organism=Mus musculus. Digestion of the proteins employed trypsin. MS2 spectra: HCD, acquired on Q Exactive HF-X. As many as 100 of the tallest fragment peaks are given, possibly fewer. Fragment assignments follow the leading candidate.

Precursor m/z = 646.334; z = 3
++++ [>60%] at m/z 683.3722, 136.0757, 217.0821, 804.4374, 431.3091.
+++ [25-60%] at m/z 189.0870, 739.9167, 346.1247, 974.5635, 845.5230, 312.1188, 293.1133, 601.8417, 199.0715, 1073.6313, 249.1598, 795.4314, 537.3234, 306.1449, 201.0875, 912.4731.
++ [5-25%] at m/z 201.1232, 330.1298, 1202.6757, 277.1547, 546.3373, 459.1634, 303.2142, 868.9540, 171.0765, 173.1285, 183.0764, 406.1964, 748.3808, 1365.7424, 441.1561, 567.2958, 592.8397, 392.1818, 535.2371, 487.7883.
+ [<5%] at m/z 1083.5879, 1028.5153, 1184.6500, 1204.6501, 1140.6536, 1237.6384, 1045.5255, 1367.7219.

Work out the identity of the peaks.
{"303.2142": "y2", "431.3091": "y3", "546.3373": "y4", "845.5230": "y7", "974.5635": "y8", "487.7883": "y8++", "1073.6313": "y9", "537.3234": "y9++", "1202.6757": "y10", "601.8417": "y10++", "1365.7424": "y11", "683.3722": "y11++", "739.9167": "y12++", "804.4374": "y13++", "868.9540": "y14++", "912.4731": "y15++", "201.0875": "b2", "330.1298": "b3", "592.8397": "y10-H2O++", "795.4314": "y13-H2O++", "183.0764": "b2-H2O", "312.1188": "b3-H2O", "173.1285": "SI-CO internal", "189.0870": "SE-CO internal", "199.0715": "SE-H2O internal", "201.1232": "SI internal", "217.0821": "SE internal", "249.1598": "LY-CO internal", "277.1547": "LY internal", "293.1133": "YE internal", "346.1247": "SEE internal", "392.1818": "YEV internal", "406.1964": "ELY internal", "535.2371": "EELY internal", "136.0757": "Imm-Y"}

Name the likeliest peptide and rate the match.
  [+42.0106]-ASEELYEVESIVDKRK, high, 99%

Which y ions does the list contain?
y2, y3, y4, y7, y8, y9, y10, y11, y12, y13, y14 and y15.

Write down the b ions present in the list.
b2 and b3.

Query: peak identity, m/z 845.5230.
Ion: y7. m/z: 845.5230. Corresponds to the last 7 residues (SIVDKRK), charge 1+.

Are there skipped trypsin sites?
2 left uncut: after K14 and R15.